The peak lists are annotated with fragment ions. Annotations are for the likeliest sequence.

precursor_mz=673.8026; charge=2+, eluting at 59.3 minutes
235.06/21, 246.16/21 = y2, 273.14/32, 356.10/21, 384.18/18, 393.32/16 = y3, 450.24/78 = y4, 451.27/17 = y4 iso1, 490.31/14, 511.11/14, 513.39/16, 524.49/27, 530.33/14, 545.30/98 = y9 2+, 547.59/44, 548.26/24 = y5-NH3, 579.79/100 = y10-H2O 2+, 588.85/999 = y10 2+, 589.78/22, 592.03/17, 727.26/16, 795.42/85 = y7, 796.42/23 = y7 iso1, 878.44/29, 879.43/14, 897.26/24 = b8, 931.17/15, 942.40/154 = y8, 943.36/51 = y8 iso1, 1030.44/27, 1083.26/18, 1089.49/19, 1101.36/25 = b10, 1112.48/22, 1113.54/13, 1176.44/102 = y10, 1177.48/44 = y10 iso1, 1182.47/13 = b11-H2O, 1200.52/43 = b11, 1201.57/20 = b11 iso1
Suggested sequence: AVSM[Oxidation]M[Oxidation]ETDGFVK [99%]
Modified residues: oxidation on M4 and oxidation on M5 | Molecular formula: C56H91N13O21S2 | Calculated monoisotopic mass: 1345.5894 Da | Mass error: +0.9 ppm | Bond coverage: 8 of 11 | Measured neutral mass: 1345.591 Da | Stretches of unproven order: A1-V2, E6-D8

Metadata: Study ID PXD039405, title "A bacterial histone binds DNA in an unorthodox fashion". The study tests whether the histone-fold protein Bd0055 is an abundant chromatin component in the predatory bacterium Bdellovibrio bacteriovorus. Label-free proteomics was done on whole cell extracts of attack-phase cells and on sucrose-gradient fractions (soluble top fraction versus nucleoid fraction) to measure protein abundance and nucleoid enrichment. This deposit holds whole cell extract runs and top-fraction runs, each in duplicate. Experimental condition: organism: Bdellovibrio bacteriovorus; material: cells; extract: sucrose gradient top fraction (soluble cytosolic proteins); method: LTQ Orbitrap Velos, CID, 120 min stepped gradient. Proteins were proteolysed with trypsin. Method used for fragmentation: CID. The fragment scans are low resolution (about ±0.5 m/z).